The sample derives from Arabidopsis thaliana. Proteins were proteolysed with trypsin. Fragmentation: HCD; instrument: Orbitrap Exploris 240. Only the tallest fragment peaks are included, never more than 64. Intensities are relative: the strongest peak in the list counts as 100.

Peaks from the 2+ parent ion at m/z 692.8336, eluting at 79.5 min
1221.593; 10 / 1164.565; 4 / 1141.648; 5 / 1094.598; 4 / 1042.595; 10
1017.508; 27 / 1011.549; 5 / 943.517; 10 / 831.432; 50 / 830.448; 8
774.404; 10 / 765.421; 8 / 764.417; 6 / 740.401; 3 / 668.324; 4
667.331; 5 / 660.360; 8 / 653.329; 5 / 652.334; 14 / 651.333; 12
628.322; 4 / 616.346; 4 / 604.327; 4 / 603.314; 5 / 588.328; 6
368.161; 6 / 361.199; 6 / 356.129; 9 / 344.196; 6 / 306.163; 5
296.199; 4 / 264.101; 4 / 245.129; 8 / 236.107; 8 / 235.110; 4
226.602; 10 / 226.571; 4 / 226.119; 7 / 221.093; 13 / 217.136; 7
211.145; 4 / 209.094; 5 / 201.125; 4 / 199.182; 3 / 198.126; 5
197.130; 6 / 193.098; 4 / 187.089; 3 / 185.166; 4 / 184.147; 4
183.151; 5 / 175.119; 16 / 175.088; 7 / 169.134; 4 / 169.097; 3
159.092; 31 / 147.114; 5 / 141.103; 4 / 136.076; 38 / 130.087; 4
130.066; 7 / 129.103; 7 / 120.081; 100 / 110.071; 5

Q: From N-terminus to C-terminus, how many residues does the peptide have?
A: Residues: 10.

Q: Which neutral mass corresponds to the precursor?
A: Applying (m/z − 1.00728) × 2 yields 1383.653 Da.

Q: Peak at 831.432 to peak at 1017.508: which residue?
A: Measured gap 186.076 versus residue mass 186.079: a match to tryptophan (W).

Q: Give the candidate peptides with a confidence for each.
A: YGFWGWNLWR 99%

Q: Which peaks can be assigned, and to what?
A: imm F 120.081, imm Y 136.076, imm W 159.092, y1 175.119, a2 193.098, b2 221.093, y2 361.199, b3 368.161, y4 588.328, y5 774.404, y6 831.432, y7 1017.508, y8 1164.565, y9 1221.593

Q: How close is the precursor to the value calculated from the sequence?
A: Calc. m/z 692.8329, error +1.0 ppm.

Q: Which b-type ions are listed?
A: b2 and b3.